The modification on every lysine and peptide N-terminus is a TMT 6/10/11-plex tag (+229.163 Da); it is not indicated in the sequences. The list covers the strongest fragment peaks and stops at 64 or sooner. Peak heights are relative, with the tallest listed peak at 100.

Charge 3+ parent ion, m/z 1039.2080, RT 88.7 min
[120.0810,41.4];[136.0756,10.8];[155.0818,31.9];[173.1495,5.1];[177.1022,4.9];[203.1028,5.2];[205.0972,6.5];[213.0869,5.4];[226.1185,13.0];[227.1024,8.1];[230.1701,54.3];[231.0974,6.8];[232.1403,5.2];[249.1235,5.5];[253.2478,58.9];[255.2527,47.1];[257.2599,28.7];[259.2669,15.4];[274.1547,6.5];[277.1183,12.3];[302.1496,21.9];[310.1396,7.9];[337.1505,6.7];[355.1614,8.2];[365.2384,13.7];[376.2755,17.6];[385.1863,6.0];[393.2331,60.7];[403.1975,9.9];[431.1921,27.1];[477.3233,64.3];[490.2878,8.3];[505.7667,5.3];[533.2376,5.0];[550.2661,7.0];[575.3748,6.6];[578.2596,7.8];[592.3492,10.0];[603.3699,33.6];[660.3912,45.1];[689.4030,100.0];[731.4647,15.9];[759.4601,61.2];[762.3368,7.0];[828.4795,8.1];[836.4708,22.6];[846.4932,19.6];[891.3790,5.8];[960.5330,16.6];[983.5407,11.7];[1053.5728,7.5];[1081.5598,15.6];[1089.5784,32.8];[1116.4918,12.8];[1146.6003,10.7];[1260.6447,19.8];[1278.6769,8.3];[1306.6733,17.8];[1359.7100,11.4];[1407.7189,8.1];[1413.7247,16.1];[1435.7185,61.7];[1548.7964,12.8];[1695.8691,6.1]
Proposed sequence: YPIGVSNEGNVTELPGFEFFPDTK
Probability: 99%
Also possible: n/a
Modifications: only the fixed ones | Theoretical neutral mass: 3114.5956 Da | Precursor error: +2.1 ppm | Backbone bonds with an ion: 18 of 23 | From protein: Phospholipase D (KIW84_058313, A0A9D4X3I6) | Taxon: Pisum sativum | Residues whose order the peaks leave open: T12-L14, P15-E18
Peaks accounted for: 120.0810 immonium F; 136.0756 immonium Y; 155.0818 internal-PG; 177.1022 internal-GF-CO; 203.1028 internal-TE-CO; 205.0972 internal-GF; 213.0869 internal-PD; 230.1701 tag ion; 231.0974 internal-TE; 249.1235 internal-FE-CO; 277.1183 internal-FE; 302.1496 internal-PGF; 365.2384 a1; 376.2755 y1; 393.2331 b1; 431.1921 internal-PGFE; 477.3233 y2; 490.2878 b2; 575.3748 a3; 578.2596 internal-PGFEF; 592.3492 y3; 603.3699 b3; 660.3912 b4; 689.4030 y4; 731.4647 a5; 759.4601 b5; 828.4795 b6-H2O; 836.4708 y5; 846.4932 b6; 960.5330 b7; 983.5407 y6; 1089.5784 b8; 1146.6003 b9; 1260.6447 b10; 1359.7100 b11; 1413.7247 y10

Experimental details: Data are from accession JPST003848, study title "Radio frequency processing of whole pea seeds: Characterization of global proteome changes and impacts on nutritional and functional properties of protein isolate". Species sampled: Lathyrus oleraceus subsp. oleraceus. Recorded for this sample: material: seed protein isolate. Digestion was done with trypsin. Instrument = Q Exactive.